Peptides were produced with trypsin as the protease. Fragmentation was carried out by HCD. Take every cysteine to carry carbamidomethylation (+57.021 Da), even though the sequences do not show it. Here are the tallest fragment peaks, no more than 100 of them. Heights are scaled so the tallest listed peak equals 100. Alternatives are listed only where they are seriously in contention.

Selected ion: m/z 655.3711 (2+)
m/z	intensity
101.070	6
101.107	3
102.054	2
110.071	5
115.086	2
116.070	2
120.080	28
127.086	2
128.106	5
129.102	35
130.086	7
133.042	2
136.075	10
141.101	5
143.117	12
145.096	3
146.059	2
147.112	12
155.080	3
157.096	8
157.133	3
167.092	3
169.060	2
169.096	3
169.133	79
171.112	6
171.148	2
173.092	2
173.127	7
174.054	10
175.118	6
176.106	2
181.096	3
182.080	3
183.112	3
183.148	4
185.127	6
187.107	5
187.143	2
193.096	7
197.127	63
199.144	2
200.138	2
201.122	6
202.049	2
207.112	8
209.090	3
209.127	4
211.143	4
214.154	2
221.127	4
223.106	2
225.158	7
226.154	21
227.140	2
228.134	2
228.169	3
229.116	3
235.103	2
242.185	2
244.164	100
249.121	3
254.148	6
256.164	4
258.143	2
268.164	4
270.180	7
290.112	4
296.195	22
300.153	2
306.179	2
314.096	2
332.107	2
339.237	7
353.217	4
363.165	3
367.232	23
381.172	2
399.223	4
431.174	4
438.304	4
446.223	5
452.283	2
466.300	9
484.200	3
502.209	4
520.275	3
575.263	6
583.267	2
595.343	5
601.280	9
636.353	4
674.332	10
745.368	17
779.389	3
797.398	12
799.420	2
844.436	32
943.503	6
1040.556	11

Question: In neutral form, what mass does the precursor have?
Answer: That works out to 1308.728 Da: (m/z − 1.00728) × 2.

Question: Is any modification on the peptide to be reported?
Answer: None to report.

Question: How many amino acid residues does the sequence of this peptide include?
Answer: A total of 13 residues.

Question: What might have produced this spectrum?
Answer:
1) VGIPVVAVESDPK (firm)

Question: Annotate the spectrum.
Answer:
101.107	immonium K
102.054	immonium E
129.102	a2
130.086	y1-NH3
147.112	y1
157.096	b2
226.154	y2-H2O
227.140	y2-NH3
242.185	a3
244.164	y2
268.164	GIP internal
270.180	b3
296.195	PVV internal
300.153	AVE internal
314.096	ESD-H2O internal
332.107	ESD internal
339.237	a4
367.232	b4
399.223	VAVE internal
431.174	VESD internal
438.304	a5
446.223	y4
466.300	b5
575.263	y5
595.343	PVVAVE internal
674.332	y6
745.368	y7
844.436	y8
943.503	y9
1040.556	y10

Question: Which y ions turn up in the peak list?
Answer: y1, y2, y4, y5, y6, y7, y8, y9 and y10.